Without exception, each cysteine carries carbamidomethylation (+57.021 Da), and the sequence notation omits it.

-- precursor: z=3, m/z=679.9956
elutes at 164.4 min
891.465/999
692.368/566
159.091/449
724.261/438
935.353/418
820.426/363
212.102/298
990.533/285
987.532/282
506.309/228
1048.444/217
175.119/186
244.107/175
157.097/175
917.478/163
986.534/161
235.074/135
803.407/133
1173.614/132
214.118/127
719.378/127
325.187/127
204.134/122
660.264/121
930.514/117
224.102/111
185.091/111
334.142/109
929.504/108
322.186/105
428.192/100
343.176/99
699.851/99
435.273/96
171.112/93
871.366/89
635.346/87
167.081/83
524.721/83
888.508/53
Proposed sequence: M(ox)SVGM(ox)ADPNLVAQGEALFR 0.99
Theoretical neutral mass: 2036.9659 Da
Precursor error: -0.5 ppm
Backbone bonds with an ion: 13 of 18
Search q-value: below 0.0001
Protein: Cytochrome c4 (cc4, P00106)
Position in protein: 101-119
What each peak is: internal VG at 157.097 | internal VA at 171.112 | y1 at 175.119 | internal PN at 212.102 | b2 at 235.074 | y2 at 322.186 | internal PNL at 325.187 | b3 at 334.142 | y3 at 435.273 | y4 at 506.309 | y5 at 635.346 | b7-64 at 660.264 | y6 at 692.368 | b7 at 724.261 | y7-17 at 803.407 | y7 at 820.426 | y8 at 891.465 | b9 at 935.353 | y9 at 990.533 | b10 at 1048.444

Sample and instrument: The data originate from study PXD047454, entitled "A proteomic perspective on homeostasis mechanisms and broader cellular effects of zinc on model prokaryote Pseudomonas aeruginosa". organism=Pseudomonas aeruginosa PAO1. Sample conditions: material: cells; medium: M9 minimal medium; time: 16 h (mid-log phase). The protease used was trypsin. The mass spectrometer used for acquisition was Q Exactive.